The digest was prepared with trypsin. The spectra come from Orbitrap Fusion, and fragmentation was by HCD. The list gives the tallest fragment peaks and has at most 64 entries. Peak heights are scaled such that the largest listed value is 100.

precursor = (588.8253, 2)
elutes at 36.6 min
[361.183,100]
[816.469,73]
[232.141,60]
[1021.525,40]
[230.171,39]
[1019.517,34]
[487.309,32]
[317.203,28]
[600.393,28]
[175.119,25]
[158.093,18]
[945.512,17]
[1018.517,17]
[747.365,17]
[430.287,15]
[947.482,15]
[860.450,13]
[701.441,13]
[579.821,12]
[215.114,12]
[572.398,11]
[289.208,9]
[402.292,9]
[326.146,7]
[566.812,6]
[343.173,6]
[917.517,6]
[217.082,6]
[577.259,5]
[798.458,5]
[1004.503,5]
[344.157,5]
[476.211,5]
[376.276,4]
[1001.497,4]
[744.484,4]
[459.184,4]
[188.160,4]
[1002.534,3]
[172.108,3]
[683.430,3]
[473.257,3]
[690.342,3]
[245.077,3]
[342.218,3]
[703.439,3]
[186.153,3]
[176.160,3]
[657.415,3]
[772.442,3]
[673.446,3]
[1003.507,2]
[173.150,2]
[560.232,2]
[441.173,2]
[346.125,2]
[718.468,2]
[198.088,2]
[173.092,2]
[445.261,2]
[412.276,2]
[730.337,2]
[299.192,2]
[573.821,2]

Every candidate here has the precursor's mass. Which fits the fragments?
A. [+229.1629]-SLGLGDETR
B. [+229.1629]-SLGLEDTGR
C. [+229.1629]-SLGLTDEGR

Answer C: [+229.1629]-SLGLTDEGR.

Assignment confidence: 99%
Marked peaks: y1-NH3 = 158.09; y1 = 175.12; y2-NH3 = 215.11; internal TD = 217.08; cleaved tag = 230.17; y2 = 232.14; internal DE = 245.08; a1 = 289.21; b1 = 317.20; y3-H2O = 343.17; y3-NH3 = 344.16; internal TDE = 346.13; y3 = 361.18; a2 = 402.29; b2-H2O = 412.28; b2 = 430.29; y4-NH3 = 459.18; y4 = 476.21; b3 = 487.31; y5-NH3 = 560.23; a4 = 572.40; y5 = 577.26; prec-H2O(2+) = 579.82; b4 = 600.39; a5 = 673.45; b5-H2O = 683.43; y6 = 690.34; b5 = 701.44; y7-NH3 = 730.34; y7 = 747.37; b6-H2O = 798.46; b6 = 816.47; y8 = 860.45; a7 = 917.52; b7 = 945.51; b8 = 1002.53